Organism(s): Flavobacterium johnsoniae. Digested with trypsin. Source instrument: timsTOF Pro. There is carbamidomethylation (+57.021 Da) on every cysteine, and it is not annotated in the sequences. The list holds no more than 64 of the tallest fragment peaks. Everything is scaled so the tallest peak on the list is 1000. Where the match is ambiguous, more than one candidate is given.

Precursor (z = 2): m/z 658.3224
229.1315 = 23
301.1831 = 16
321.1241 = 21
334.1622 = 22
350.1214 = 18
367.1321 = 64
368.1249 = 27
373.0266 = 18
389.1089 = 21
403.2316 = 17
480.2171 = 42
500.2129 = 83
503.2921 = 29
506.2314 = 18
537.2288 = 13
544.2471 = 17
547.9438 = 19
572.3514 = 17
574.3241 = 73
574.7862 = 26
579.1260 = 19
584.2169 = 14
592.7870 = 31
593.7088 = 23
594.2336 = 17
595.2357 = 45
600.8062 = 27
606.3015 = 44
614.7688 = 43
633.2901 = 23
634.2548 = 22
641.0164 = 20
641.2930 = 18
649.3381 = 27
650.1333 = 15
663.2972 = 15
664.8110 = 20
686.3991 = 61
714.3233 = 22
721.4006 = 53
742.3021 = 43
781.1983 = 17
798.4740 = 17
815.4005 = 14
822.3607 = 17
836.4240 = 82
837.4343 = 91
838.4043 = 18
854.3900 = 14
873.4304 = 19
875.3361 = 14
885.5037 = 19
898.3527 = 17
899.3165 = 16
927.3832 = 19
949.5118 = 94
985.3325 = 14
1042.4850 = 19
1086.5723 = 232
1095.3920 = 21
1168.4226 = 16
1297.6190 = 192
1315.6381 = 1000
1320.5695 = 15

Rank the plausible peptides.
DNHIDFAGGITR, 0.99

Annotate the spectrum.
1315.6381: precursor
1086.5723: y10
949.5118: y9
836.4240: y8
574.3241: y6
367.1321: b3
721.4006: y7
595.2357: b5
742.3021: b6
480.2171: b4
503.2921: y5
600.8062: y11(2+)
927.3832: b9

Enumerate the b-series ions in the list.
b3, b4, b5, b6 and b9.

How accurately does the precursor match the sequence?
The theoretical value, m/z 658.3231, yields a relative error of -1.1 ppm.